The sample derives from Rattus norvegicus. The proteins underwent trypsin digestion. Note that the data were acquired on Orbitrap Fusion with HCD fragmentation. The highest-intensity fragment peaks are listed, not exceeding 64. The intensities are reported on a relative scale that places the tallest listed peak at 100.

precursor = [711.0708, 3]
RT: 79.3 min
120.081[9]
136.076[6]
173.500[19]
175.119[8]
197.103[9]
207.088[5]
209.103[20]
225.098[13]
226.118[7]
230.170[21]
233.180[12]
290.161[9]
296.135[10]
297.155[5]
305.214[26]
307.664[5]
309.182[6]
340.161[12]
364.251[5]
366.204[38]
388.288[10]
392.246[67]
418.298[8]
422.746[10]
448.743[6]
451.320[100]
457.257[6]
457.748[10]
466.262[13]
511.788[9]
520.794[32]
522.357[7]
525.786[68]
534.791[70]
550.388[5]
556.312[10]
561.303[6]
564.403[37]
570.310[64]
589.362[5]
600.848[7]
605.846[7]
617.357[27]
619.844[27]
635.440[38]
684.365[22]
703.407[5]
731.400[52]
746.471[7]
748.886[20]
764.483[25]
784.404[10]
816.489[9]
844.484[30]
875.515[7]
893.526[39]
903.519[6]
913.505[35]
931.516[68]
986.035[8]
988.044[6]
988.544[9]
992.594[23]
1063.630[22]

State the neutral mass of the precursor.
Computed: 2130.191 Da. Method: (m/z − 1.00728) × 3.

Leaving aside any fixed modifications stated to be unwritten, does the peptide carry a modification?
Yes, record a TMTpro tag on the N-terminus and a TMTpro tag on K14.

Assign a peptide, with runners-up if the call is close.
(+304.21)-SPQNLSHAVEEALK(+304.21)
Match confidence: near certain

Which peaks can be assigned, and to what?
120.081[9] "?"
136.076[6] "?"
173.500[19] "?"
175.119[8] "?"
197.103[9] "SH-CO internal"
207.088[5] "SH-H2O internal"
209.103[20] "HA internal"
225.098[13] "SH internal"
226.118[7] "PQ internal"
230.170[21] "?"
233.180[12] "?"
290.161[9] "?"
296.135[10] "SHA internal"
297.155[5] "?"
305.214[26] "tag ion"
307.664[5] "?"
309.182[6] "?"
340.161[12] "PQN internal"
364.251[5] "a1"
366.204[38] "?"
388.288[10] "?"
392.246[67] "b1"
418.298[8] "?"
422.746[10] "?"
448.743[6] "?"
451.320[100] "y1"
457.257[6] "?"
457.748[10] "?"
466.262[13] "?"
511.788[9] "?"
520.794[32] "?"
522.357[7] "?"
525.786[68] "b7-H2O^2"
534.791[70] "b7^2"
550.388[5] "?"
556.312[10] "?"
561.303[6] "b8-H2O^2"
564.403[37] "y2"
570.310[64] "b8^2"
589.362[5] "a3"
600.848[7] "y8^2"
605.846[7] "?"
617.357[27] "b3"
619.844[27] "b9^2"
635.440[38] "y3"
684.365[22] "b10^2"
703.407[5] "a4"
731.400[52] "b4"
746.471[7] "y4-H2O"
748.886[20] "b11^2"
764.483[25] "y4"
784.404[10] "b12^2"
816.489[9] "a5"
844.484[30] "b5"
875.515[7] "y5-H2O"
893.526[39] "y5"
903.519[6] "a6"
913.505[35] "b6-H2O"
931.516[68] "b6"
986.035[8] "?"
988.044[6] "?"
988.544[9] "?"
992.594[23] "y6"
1063.630[22] "y7"